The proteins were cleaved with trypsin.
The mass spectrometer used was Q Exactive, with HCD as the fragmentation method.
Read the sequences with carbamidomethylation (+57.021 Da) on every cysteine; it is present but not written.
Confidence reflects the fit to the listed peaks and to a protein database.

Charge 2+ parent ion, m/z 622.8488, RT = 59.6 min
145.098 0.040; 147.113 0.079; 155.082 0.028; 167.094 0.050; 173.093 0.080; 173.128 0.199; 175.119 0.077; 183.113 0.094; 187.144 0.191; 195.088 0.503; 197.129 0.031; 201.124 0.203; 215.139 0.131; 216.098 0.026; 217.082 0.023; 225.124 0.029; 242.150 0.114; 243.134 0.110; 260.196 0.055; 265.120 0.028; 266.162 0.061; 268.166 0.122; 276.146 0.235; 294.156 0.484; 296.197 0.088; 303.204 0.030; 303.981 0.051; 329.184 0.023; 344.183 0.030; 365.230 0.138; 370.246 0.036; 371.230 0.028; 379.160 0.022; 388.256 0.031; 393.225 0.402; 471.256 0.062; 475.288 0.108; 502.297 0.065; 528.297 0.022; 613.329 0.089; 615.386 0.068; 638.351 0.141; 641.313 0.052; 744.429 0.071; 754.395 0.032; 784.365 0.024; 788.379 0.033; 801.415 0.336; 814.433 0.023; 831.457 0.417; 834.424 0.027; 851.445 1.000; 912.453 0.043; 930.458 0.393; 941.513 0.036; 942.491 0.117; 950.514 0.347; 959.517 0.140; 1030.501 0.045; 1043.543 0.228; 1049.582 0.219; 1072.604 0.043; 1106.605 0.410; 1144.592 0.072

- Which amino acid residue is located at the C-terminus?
  Lysine, symbol K.

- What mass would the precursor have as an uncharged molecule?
  The neutral mass is 1243.683 Da, from (m/z − 1.00728) × 2.

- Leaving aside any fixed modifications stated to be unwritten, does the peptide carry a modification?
  No, none.

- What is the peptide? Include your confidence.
  ATLQSELNQIK (secure, 99%)

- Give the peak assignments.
  831.457 -> y7, 959.517 -> y8, 268.166 -> b3-H2O, 942.491 -> y8-NH3, 173.093 -> b2, 147.113 -> y1, 744.429 -> y6, 615.386 -> y5, 502.297 -> y4, 471.256 -> y8-H2O^2, 260.196 -> y2, 1072.604 -> y9, 145.098 -> a2, 370.246 -> y3-H2O, 941.513 -> y8-H2O, 388.256 -> y3, 371.230 -> y3-NH3, 155.082 -> b2-H2O, 814.433 -> y7-NH3, 528.297 -> y9-NH3^2
Likely also present: VTIEYYSQLK, 2+, precursor 622.33. Ions: 201.124 -> b2, 475.288 -> y4, 638.351 -> y5, 801.415 -> y6, 930.458 -> y7, 1043.543 -> y8, 1144.592 -> y9